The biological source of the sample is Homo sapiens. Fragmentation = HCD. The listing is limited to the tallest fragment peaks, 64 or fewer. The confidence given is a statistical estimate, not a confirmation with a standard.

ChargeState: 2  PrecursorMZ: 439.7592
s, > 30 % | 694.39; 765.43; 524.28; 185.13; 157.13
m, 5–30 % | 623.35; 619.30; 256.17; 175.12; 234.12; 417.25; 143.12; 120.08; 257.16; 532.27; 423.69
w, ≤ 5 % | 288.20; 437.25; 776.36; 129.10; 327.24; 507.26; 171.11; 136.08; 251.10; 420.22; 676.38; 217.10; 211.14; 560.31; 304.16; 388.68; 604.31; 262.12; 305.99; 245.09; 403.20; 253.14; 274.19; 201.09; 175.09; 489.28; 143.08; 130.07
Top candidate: IAAVSYVR
P(correct): 99%
Alternatives: nothing close
Modified residues: none
Mass error: +1.9 ppm
Precursor neutral mass: 877.504 Da
Order not fixed by the main ion series: none
Fragment assignments:
mz,ion
136.08,Y immonium
143.08,internal AA
143.12,internal AV-CO
157.13,a2
171.11,internal AV
175.12,y1
185.13,b2
251.10,internal SY
256.17,b3
257.16,y2-NH3
274.19,y2
420.22,y3-NH3
437.25,y3
507.26,y4-NH3
524.28,y4
623.35,y5
676.38,y6-H2O
694.39,y6
765.43,y7